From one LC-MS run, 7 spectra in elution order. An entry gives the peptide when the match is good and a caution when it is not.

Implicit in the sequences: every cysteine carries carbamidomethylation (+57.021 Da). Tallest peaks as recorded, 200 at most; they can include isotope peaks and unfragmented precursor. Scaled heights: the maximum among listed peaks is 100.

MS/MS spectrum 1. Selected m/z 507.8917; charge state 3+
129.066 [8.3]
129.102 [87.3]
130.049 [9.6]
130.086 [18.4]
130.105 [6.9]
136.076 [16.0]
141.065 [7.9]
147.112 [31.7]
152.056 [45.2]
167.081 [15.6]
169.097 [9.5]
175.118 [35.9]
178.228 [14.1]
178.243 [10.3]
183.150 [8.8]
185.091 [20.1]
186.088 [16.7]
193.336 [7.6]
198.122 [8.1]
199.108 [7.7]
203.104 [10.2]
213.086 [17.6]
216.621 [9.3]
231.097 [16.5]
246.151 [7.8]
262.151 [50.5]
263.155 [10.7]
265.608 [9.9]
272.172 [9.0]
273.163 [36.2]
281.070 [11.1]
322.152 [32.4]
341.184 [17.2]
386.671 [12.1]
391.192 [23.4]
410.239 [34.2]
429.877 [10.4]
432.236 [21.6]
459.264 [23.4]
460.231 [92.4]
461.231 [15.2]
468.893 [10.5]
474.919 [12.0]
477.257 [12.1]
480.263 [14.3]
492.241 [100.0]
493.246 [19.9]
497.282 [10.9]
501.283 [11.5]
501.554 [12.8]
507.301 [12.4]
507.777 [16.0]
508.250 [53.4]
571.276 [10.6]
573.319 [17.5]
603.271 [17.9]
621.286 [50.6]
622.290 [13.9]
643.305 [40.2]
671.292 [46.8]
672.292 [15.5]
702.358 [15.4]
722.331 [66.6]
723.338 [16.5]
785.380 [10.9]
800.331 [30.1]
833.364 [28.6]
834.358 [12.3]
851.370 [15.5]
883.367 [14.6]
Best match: ARS[Phospho]YIETETESR
Confidence in the match: high, 99%
Identified fragments: imm. Y 136.076, y(1) 175.118, ET-28 internal 203.104, ET-18 internal 213.086, ET internal 231.097, y(2) 262.151, y(2) isotope 263.155, y(3) 391.192, b(4)-98 460.231, b(4)-98 isotope 461.231, y(4) 492.241, y(4) isotope 493.246, b(5)-98 573.319, y(5)-18 603.271, y(5) 621.286, y(5) isotope 622.290, b(5) 671.292, b(5) isotope 672.292, b(6)-98 702.358, y(6) 722.331, y(6) isotope 723.338, b(6) 800.331, y(7)-18 833.364, y(7) 851.370, b(7)-18 883.367

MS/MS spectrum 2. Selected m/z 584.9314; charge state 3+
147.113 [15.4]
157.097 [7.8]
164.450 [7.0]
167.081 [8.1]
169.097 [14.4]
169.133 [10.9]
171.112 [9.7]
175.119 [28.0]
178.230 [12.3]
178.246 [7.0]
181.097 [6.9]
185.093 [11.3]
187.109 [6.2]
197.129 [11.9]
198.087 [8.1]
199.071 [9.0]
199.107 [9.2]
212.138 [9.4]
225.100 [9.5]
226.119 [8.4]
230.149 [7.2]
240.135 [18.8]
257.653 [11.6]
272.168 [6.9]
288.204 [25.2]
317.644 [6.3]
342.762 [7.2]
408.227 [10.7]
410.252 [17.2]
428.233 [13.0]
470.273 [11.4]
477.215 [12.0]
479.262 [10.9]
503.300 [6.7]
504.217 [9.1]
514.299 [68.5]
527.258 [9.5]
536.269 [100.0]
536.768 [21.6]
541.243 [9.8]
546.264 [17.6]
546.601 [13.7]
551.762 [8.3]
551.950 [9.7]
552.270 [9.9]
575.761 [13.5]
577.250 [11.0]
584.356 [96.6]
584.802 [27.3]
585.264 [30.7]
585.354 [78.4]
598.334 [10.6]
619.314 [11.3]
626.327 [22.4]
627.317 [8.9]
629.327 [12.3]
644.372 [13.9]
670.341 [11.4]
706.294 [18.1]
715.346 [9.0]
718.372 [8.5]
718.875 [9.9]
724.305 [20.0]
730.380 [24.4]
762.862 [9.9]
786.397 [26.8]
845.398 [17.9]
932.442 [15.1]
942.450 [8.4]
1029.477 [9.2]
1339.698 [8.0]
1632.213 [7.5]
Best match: RAS[Phospho]ISEPSDTDPELR
Confidence in the match: high, 98%
Identified fragments: y(1) 175.119, y(4)(2+) 257.653, y(2) 288.204, b(4)-98 410.252, y(4) 514.299, prec-98(3+) 552.270, b(5)-18 577.250, b(6)-98 626.327, y(5) 629.327, b(6)-18 706.294, b(6) 724.305, y(6) 730.380, y(7) 845.398, y(8) 932.442, y(9) 1029.477

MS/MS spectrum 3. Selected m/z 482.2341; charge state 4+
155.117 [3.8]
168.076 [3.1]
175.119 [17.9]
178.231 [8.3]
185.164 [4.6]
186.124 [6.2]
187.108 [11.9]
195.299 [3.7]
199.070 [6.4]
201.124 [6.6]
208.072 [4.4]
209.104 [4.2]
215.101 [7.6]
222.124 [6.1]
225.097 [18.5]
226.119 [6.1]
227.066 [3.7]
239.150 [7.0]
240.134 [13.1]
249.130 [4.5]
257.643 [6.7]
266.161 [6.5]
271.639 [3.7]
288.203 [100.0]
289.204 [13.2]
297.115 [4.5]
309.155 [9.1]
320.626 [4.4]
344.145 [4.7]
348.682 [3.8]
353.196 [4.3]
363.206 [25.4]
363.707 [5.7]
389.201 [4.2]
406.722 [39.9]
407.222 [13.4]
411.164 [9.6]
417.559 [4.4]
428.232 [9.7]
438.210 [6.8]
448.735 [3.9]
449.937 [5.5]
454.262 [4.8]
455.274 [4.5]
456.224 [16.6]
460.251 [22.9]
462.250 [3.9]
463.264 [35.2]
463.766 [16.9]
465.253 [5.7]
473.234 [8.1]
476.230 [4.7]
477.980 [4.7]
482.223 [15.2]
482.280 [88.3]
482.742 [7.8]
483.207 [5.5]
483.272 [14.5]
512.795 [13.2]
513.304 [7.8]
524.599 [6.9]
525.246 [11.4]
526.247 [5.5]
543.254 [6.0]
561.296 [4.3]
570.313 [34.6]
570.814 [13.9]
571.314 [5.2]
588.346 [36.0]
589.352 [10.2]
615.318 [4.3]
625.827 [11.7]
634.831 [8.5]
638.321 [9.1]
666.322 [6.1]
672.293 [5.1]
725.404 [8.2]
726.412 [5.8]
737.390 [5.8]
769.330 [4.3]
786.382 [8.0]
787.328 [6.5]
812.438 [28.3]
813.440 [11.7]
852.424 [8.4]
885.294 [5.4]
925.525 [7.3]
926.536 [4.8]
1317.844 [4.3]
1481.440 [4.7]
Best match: QKS[Phospho]FSEDVISHKGDLR
Confidence in the match: low, 60%
Runners-up: QKSFS[Phospho]EDVISHKGDLR, low, 40%
Identified fragments for the leading candidate: y(1) 175.119, KG internal 186.124, DV-28 internal 187.108, IS internal 201.124, DV internal 215.101, SH internal 225.097, b(2)-18 239.150, b(2)-17 240.134, HK internal 266.161, y(2) 288.203, y(2) isotope 289.204, b(5)-18(2+) 320.626, EDV internal 344.145, SHK internal 353.196, y(6)(2+) 363.206, y(6)(2+) isotope 363.707, y(7)(2+) 406.722, y(7)(2+) isotope 407.222, HKGD internal 438.210, y(8)-18(2+) 454.262, y(4) 460.251, y(8)(2+) 463.264, y(8)(2+) isotope 463.766, prec-17(4+) 477.980, y(9)(2+) 512.795, y(10)(2+) 570.313, y(10)(2+) isotope 570.814, y(10)(2+) 2nd isotope 571.314, y(5) 588.346, y(5) isotope 589.352, y(11)-18(2+) 625.827, y(11)(2+) 634.831, y(6) 725.404, y(6) isotope 726.412, y(7) 812.438, y(7) isotope 813.440, b(7)-17 885.294, y(8) 925.525, y(8) isotope 926.536

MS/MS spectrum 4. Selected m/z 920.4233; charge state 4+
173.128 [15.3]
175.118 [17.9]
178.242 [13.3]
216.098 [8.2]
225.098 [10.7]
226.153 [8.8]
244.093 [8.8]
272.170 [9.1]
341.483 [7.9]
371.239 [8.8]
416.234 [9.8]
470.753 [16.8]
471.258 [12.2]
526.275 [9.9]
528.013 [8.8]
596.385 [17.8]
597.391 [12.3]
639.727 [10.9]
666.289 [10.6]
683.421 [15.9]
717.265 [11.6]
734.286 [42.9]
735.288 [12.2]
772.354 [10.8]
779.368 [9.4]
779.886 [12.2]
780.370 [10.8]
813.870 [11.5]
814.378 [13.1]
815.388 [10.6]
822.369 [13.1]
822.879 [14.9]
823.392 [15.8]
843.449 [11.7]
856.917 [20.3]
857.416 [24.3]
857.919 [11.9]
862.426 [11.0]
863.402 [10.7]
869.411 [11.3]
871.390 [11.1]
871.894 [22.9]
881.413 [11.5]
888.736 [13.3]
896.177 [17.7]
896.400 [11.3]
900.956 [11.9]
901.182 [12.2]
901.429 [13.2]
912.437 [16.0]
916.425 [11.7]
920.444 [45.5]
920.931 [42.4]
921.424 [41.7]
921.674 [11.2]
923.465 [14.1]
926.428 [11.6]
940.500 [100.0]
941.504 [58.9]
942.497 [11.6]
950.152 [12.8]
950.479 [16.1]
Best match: [Acetyl]-ANENHGS[Phospho]PREGASLLSHSPGTSSQSQPCSPKPVR
Confidence in the match: fairly high, 85%
Identified fragments: y(1) 175.118, SQ internal 216.098, SH internal 225.098, PK internal 226.153, NE internal 244.093, y(3) 371.239, y(8)(2+) 470.753, y(8)(2+) isotope 471.258, y(5) 596.385, y(5) isotope 597.391, b(13)-98(2+) 666.289, y(6) 683.421, b(7)-98 734.286, b(7)-98 isotope 735.288, b(15)-98(2+) 779.368, y(14)(2+) 779.886, b(16)-98(2+) 822.879, y(7) 843.449, y(16)(2+) 856.917, y(16)(2+) isotope 857.416, y(16)(2+) 2nd isotope 857.919, y(8)-17 923.465, y(8) 940.500, y(8) isotope 941.504

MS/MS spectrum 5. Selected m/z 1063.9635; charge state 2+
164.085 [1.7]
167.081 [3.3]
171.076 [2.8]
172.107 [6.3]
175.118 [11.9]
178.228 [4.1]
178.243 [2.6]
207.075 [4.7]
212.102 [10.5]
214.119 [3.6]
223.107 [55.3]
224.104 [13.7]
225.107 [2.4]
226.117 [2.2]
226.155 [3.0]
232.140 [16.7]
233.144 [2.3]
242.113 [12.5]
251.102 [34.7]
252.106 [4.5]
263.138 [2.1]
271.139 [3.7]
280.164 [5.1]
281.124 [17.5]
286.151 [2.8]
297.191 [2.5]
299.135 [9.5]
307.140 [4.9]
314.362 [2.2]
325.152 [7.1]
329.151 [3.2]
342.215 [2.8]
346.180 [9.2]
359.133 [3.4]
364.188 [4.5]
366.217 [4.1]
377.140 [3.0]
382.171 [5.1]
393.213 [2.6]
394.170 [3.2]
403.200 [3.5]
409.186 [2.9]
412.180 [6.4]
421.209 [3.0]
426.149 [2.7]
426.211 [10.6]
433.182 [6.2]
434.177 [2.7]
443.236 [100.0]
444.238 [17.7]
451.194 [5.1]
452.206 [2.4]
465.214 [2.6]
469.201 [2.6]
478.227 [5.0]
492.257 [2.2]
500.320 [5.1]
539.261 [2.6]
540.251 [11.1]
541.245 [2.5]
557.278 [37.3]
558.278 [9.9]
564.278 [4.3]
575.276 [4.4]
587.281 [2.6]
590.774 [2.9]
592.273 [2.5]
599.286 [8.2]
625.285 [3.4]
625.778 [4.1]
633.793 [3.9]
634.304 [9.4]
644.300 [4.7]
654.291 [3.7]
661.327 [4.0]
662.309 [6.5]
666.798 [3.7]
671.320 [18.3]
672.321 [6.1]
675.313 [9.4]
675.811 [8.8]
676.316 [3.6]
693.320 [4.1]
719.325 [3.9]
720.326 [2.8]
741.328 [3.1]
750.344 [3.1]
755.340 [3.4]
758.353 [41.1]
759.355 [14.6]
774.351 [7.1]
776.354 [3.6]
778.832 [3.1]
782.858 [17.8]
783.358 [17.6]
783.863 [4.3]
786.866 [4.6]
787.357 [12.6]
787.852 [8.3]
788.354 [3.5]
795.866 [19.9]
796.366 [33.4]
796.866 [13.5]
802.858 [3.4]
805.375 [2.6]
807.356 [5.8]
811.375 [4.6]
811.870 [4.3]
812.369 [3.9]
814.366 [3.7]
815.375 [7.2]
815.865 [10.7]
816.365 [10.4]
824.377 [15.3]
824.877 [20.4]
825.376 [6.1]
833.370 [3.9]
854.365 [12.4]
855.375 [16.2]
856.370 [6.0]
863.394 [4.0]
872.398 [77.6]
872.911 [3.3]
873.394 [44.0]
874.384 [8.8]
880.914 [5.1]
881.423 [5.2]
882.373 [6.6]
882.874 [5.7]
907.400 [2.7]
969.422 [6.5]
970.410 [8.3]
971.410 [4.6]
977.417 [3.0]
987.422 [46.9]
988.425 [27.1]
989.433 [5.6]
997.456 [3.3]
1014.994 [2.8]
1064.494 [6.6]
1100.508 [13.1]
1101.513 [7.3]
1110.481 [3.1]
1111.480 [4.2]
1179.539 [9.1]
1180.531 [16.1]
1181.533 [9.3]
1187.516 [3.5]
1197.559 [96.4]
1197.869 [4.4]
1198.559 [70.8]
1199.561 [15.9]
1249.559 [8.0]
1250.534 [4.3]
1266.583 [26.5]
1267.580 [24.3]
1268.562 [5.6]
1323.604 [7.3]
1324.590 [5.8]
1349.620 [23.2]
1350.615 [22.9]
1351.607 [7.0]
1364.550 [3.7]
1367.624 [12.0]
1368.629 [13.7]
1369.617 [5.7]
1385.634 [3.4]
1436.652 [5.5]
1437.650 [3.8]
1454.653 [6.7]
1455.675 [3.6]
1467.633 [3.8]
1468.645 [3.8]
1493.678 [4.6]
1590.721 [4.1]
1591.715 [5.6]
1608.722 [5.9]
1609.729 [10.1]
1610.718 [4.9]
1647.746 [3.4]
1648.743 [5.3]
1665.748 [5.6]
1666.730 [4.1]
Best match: SYLGPGSTS[Phospho]PLDNSNNPNGR
Confidence in the match: high, 99%
Identified fragments: y(1) 175.118, NP internal 212.102, a(2) 223.107, PGS-18 internal 224.104, PGS-18 internal isotope 225.107, y(2) 232.140, y(2) isotope 233.144, PGS internal 242.113, b(2) 251.102, b(2) isotope 252.106, GPGS internal 299.135, y(3)-17 329.151, y(3) 346.180, b(3) 364.188, a(4) 393.213, b(4)-18 403.200, b(4) 421.209, y(4)-17 426.211, y(4) 443.236, y(4) isotope 444.238, y(5)-17 540.251, y(5) 557.278, y(5) isotope 558.278, b(6) 575.276, y(11)-17(2+) 590.774, y(11)(2+) 599.286, y(12)-98(2+) 633.793, b(7)-18 644.300, y(6)-17 654.291, b(7) 662.309, y(6) 671.320, y(6) isotope 672.321, y(7)-17 741.328, y(7) 758.353, y(7) isotope 759.355, y(17)-98(2+) 833.370, y(8)-17 855.375, y(8) 872.398, y(17)(2+) 882.373, y(17)(2+) isotope 882.874, y(9)-18 969.422, y(9) 987.422, y(9) isotope 988.425, y(9) 2nd isotope 989.433, y(10) 1100.508, y(10) isotope 1101.513, y(11)-18 1179.539, y(11)-17 1180.531, y(11)-17 isotope 1181.533, y(11) 1197.559, y(11) isotope 1198.559, y(11) 2nd isotope 1199.561, y(12)-98 1266.583, y(12)-98 isotope 1267.580, y(12) 1364.550, y(13)-98 1367.624, y(13)-98 isotope 1368.629, y(14)-98 1454.653, y(16)-98 1608.722, y(16)-98 isotope 1609.729, y(17)-98 1665.748

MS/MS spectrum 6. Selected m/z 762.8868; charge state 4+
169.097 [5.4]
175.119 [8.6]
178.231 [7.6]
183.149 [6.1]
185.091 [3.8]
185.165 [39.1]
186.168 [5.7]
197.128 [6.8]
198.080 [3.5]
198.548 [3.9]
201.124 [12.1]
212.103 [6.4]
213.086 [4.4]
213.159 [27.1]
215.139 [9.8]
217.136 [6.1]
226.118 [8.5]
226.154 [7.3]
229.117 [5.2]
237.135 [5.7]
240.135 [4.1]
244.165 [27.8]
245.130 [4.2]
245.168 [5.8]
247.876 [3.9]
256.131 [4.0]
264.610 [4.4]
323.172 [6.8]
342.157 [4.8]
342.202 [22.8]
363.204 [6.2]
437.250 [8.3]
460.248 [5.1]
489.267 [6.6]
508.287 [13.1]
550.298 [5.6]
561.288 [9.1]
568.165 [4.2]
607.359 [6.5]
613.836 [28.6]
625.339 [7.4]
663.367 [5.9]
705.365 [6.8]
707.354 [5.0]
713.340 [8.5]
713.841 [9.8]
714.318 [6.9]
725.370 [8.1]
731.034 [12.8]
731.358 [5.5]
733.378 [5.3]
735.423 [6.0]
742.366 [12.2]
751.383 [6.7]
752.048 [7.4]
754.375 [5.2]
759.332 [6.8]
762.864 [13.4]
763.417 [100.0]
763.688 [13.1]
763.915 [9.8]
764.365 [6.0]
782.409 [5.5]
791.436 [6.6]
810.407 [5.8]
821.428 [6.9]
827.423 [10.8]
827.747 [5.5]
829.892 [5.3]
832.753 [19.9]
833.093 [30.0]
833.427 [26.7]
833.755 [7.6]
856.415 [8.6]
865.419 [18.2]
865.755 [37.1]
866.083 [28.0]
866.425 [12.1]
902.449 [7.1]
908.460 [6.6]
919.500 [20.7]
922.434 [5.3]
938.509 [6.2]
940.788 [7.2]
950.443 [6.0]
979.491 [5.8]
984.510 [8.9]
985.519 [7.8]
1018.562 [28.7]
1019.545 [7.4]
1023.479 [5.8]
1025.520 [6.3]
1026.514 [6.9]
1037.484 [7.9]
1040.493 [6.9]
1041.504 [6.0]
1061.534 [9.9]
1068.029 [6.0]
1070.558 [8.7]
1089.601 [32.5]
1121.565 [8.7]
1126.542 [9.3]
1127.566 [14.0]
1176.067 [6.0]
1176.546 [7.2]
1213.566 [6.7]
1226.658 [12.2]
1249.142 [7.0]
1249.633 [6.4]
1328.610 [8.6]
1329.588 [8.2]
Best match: IVEIPFNSTNKY[Phospho]QLSIHKNPNASEPK
Confidence in the match: low, 55%
Runners-up: IVEIPFNSTNKYQLS[Phospho]IHKNPNASEPK, very low, 15%; IVEIPFNS[Phospho]TNKYQLSIHKNPNASEPK, very low, 10%; IVEIPFNST[Phospho]NKYQLSIHKNPNASEPK, very low, 5%
Identified fragments for the leading candidate: a(2) 185.165, a(2) isotope 186.168, b(2) 213.159, y(2)-18 226.154, y(2) 244.165, y(2) isotope 245.168, b(3) 342.202, y(10)(2+) 561.288, y(7) 742.366, y(8) 856.415, y(22)(3+) 865.419, y(22)(3+) isotope 865.755, y(22)(3+) 2nd isotope 866.083, y(9) 984.510, y(9) isotope 985.519, y(10) 1121.565

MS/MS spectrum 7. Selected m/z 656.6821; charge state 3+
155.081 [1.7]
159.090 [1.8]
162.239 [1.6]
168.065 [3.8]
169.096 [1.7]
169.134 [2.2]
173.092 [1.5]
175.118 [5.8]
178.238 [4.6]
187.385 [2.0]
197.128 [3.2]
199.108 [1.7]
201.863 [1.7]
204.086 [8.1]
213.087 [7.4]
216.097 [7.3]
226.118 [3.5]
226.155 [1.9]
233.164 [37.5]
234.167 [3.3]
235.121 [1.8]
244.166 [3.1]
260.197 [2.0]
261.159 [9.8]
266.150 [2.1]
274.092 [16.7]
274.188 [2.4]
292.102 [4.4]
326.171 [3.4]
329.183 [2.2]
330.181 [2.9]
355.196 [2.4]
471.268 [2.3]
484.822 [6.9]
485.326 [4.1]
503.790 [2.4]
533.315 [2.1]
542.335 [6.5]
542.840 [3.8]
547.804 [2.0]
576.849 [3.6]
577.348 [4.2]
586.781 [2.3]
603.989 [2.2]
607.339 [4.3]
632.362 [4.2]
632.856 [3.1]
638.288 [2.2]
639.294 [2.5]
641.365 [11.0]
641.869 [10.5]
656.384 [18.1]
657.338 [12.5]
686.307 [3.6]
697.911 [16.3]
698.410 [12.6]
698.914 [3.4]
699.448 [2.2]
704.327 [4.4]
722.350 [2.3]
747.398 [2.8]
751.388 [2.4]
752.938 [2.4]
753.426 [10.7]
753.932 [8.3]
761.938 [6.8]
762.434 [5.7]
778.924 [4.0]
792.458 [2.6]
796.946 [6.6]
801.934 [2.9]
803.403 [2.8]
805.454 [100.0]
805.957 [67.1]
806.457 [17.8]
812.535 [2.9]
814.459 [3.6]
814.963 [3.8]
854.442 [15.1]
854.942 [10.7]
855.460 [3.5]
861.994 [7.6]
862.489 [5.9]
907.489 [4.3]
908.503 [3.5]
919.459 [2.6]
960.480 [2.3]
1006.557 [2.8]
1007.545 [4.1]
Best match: FLSQIES[Phospho]DRLALLQVR
Confidence in the match: high, 99%
Identified fragments: y(1) 175.118, SQ internal 216.097, a(2) 233.164, a(2) isotope 234.167, b(2) 261.159, y(2) 274.188, LSQ internal 329.183, b(3)-18 330.181, y(8)(2+) 484.822, y(8)(2+) isotope 485.326, y(9)(2+) 542.335, y(9)(2+) isotope 542.840, y(10)-98(2+) 576.849, y(10)-98(2+) isotope 577.348, y(11)-98(2+) 641.365, y(11)-98(2+) isotope 641.869, y(12)-98(2+) 697.911, y(12)-98(2+) isotope 698.410, y(12)-98(2+) 2nd isotope 698.914, y(6) 699.448, y(13)-98(2+) 761.938, y(13)-98(2+) isotope 762.434, y(14)-98(2+) 805.454, y(14)-98(2+) isotope 805.957, y(14)-98(2+) 2nd isotope 806.457, y(7) 812.535, y(14)(2+) 854.442, y(14)(2+) isotope 854.942, y(15)-98(2+) 861.994, y(15)-98(2+) isotope 862.489

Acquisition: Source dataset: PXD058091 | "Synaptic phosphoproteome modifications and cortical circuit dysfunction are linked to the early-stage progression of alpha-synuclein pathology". Organism(s): Mus musculus. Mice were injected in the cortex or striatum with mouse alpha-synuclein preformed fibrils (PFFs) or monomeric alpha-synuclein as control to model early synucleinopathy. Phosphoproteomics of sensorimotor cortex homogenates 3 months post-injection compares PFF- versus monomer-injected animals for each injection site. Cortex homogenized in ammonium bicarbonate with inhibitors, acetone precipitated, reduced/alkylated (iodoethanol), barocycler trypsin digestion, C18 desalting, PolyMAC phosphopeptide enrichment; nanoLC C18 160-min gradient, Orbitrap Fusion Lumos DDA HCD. Experimental condition: strain: C57; material: sensorimotor cortex homogenate; treatment: alpha-synuclein preformed fibrils; time: 3 months post-injection; extract: phosphopeptide enrichment (PolyMAC). The digestion used trypsin. Data were collected with HCD fragmentation on Orbitrap Fusion Lumos.